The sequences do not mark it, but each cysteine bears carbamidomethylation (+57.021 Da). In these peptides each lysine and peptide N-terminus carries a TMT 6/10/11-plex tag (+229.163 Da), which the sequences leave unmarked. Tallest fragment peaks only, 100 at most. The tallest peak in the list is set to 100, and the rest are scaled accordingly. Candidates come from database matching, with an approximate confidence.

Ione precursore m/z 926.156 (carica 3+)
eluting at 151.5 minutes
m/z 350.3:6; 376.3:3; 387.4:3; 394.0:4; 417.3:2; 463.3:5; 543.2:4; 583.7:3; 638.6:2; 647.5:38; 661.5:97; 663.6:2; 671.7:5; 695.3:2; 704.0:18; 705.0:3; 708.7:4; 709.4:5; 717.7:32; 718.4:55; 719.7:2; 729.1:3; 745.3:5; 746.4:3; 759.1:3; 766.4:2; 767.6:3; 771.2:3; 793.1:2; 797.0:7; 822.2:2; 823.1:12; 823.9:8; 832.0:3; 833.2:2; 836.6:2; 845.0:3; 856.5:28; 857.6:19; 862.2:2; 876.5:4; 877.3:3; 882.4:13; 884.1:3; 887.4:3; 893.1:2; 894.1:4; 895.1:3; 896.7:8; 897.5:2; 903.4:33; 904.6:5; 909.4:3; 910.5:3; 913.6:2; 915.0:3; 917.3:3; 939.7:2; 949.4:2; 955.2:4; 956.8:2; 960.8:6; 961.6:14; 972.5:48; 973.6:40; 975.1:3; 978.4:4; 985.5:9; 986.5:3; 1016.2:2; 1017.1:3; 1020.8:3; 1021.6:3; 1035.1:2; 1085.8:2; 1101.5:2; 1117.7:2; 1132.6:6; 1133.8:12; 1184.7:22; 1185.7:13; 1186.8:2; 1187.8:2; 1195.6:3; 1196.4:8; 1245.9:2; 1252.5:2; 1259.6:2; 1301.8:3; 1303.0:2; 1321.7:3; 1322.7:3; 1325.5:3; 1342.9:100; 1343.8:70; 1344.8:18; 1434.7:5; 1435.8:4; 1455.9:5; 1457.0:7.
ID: IAQ(deam)WQDPDHLPIFEPGLSDLVR
Est. probability: 0.90
Lower-ranked matches: IAQWQ(deam)DPDHLPIFEPGLSDLVR (prob. 0.05)
The fragments leave the site open.
Formula: C125[13C]4H195N30[15N]O37
Calculated mass: 2775.4435 Da
Bond coverage: 10 of 21
Taxon: Paratrimastix pyriformis
Residues the ladder does not order: I1-Q3, W4-D6, P7-D8, P11-I12, P15-D19, L20-V21
Fragment matches for the leading candidate:
m/z 387.4: y3
m/z 856.5: y8
m/z 985.5: y9
m/z 1132.6: y10
m/z 1342.9: y12
m/z 1455.9: y13
m/z 797.0: y14++
m/z 903.4: y16++
m/z 1117.7: y19++
m/z 972.5: b6
m/z 1184.7: b8
m/z 1321.7: b9
m/z 661.5: b9++
m/z 1434.7: b10
m/z 718.4: b10++
m/z 823.1: b12++
m/z 896.7: b13++
m/z 1301.8: b21++
m/z 986.5: y9 isotope
m/z 1185.7: b8 isotope
m/z 1343.8: y12 isotope
m/z 1435.8: b10 isotope

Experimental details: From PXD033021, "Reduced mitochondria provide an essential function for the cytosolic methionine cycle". The sample is from Paratrimastix pyriformis. Sample conditions: material: cells; tmt channels: differential centrifugation subcellular fractions (LOPIT). Proteolysis: trypsin. Mass spectrometer Orbitrap Fusion, fragmentation CID. Fragment tolerance: 0.5 m/z.